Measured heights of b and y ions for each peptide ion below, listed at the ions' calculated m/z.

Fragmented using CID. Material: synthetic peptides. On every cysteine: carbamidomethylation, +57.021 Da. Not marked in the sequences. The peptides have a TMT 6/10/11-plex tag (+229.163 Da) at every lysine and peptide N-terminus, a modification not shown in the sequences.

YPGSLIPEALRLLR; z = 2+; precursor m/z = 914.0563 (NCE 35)
> 393.234,624 "b1"
> 401.287,50 "y3"
> 490.286,50 "b2"
> 547.308,50 "b3"
> 634.340,75 "b4"
> 669.417,25 "y12++"
> 670.472,50 "y5"
> 713.916,100 "b11++"
> 717.943,749 "y13++"
> 741.509,300 "y6"
> 747.424,325 "b5"
> 770.458,100 "b12++"
> 827.000,225 "b13++"
> 860.508,999 "b6"
> 870.552,250 "y7"
> 967.605,375 "y8"
> 1080.689,100 "y9"
> 1086.603,300 "b8"
> 1157.640,50 "b9"
> 1193.773,50 "y10"
> 1270.724,25 "b10"
> 1280.805,50 "y11"
> 1337.826,100 "y12"
> 1426.826,75 "b11"
> 1434.879,699 "y13"
> 1539.910,25 "b12"
> 1652.994,275 "b13"

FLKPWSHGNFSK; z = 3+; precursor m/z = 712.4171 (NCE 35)
> 376.276,210 "y1"
> 377.239,315 "b1"
> 424.294,666 "b3++"
> 459.753,210 "y6++"
> 463.308,403 "y2"
> 490.323,315 "b2"
> 503.269,105 "y7++"
> 565.860,438 "b5++"
> 596.309,53 "y8++"
> 609.376,596 "b6++"
> 610.376,473 "y3"
> 644.835,228 "y9++"
> 677.905,964 "b7++"
> 724.419,280 "y4"
> 763.438,508 "b9++"
> 781.441,999 "y5"
> 823.464,403 "y10++"
> 836.972,193 "b10++"
> 847.581,508 "b3"
> 880.488,526 "b11++"
> 918.500,333 "y6"
> 944.633,35 "b4"
> 1005.531,228 "y7"
> 1130.713,88 "b5"
> 1191.611,53 "y8"
> 1217.745,70 "b6"
> 1288.664,473 "y9"

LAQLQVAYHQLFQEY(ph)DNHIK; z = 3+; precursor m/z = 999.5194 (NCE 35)
> 313.713,40 "y3++"
> 343.254,210 "b1"
> 370.734,30 "y4++"
> 376.276,769 "y1"
> 414.291,120 "b2"
> 428.248,30 "y5++"
> 489.360,320 "y2"
> 542.350,190 "b3"
> 549.763,180 "y6++"
> 614.284,120 "y7++"
> 626.419,290 "y3"
> 627.364,310 "b9++"
> 655.434,260 "b4"
> 678.313,110 "y8++"
> 691.393,839 "b10++"
> 740.462,500 "y4"
> 747.935,699 "b11++"
> 751.848,100 "y9++"
> 783.493,559 "b5"
> 808.390,260 "y10++"
> 821.469,739 "b12++"
> 855.489,609 "y5"
> 872.419,280 "y11++"
> 882.561,519 "b6"
> 885.499,999 "b13++"
> 940.948,490 "y12++"
> 950.020,939 "b14++"
> 953.598,909 "b7"
> 1022.480,200 "y13++"
> 1057.999,230 "y14++"
> 1071.535,270 "b15++"
> 1098.518,190 "y6"
> 1107.533,110 "y15++"
> 1116.661,539 "b8"
> 1129.048,440 "b16++"
> 1171.562,170 "y16++"
> 1186.070,220 "b17++"
> 1227.561,160 "y7"
> 1253.720,400 "b9"
> 1254.599,380 "b18++"
> 1292.133,70 "y18++"
> 1311.141,450 "b19++"
> 1327.652,410 "y19++"
> 1355.619,100 "y8"
> 1381.779,140 "b10"
> 1494.863,100 "b11"
> 1502.688,230 "y9"
> 1615.772,120 "y10"
> 1641.931,90 "b12"
> 1769.990,70 "b13"
> 1880.889,20 "y12"
> 1899.033,10 "b14"

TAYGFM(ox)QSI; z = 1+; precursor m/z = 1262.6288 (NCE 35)
> 402.255,160 "b2"
> 494.228,30 "y4"
> 565.318,579 "b3"
> 622.340,430 "b4"
> 641.296,10 "y5"
> 698.318,20 "y6"
> 769.408,999 "b5"
> 861.381,150 "y7"
> 916.444,470 "b6"
> 932.418,200 "y8"
> 1044.502,699 "b7"
> 1131.534,859 "b8"